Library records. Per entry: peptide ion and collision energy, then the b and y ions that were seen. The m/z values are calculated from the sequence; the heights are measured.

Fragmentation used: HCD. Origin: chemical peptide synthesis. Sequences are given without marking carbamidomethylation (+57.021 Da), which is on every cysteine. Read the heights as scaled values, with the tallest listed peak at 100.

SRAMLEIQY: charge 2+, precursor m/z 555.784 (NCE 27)
182.081	42	y1
244.140	1	b2
310.140	19	y2
344.676	8	b6(2+)
401.218	18	b7(2+)
423.224	3	y3
446.218	5	b4
465.247	8	b8(2+)
559.302	13	b5
688.345	100	b6
801.429	71	b7
929.487	51	b8

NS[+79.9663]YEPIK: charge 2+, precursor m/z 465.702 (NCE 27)
147.113	58	y1
260.197	7	y2
282.049	12	b2
357.250	100	y3
445.112	2	b3
486.292	30	y4
574.154	6	b4
649.356	25	y5
816.354	12	y6

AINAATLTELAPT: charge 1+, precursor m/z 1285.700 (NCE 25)
217.118	2	y2
370.208	2	b4
441.246	5	b5
542.293	11	b6
631.330	1	y6
655.377	19	b7
756.425	14	b8
885.468	41	b9
998.552	62	b10
1069.589	100	b11

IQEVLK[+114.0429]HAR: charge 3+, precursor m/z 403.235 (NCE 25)
175.119	8	y1
192.111	2	y3(2+)
242.150	22	b2
246.156	16	y2
313.180	8	y4(2+)
369.722	23	y5(2+)
371.193	4	b3
383.215	36	y3
419.256	23	y6(2+)
470.261	3	b4
481.775	2	b7(2+)
483.778	100	y7(2+)
547.807	71	y8(2+)
625.353	24	y4
738.437	22	y5
837.505	9	y6
966.548	1	y7

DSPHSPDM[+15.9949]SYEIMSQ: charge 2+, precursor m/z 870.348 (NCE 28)
147.076	68	y1
234.108	100	y2
365.149	25	y3
437.178	4	b4
478.233	5	y4
524.210	11	b5
567.214	5	b10(2+)
631.735	41	b11(2+)
688.277	17	b12(2+)
883.325	6	b8
970.357	7	b9
1133.420	11	b10
1262.463	37	b11
1375.547	20	b12
1506.588	9	b13

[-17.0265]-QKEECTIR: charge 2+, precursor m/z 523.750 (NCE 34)
175.119	36	y1
240.134	72	b2
275.144	1	y4(2+)
288.203	18	y2
369.177	33	b3
389.251	37	y3
468.234	5	y7(2+)
498.219	13	b4
549.281	72	y4
658.250	4	b5
678.324	78	y5
759.298	2	b6
807.367	100	y6
872.382	2	b7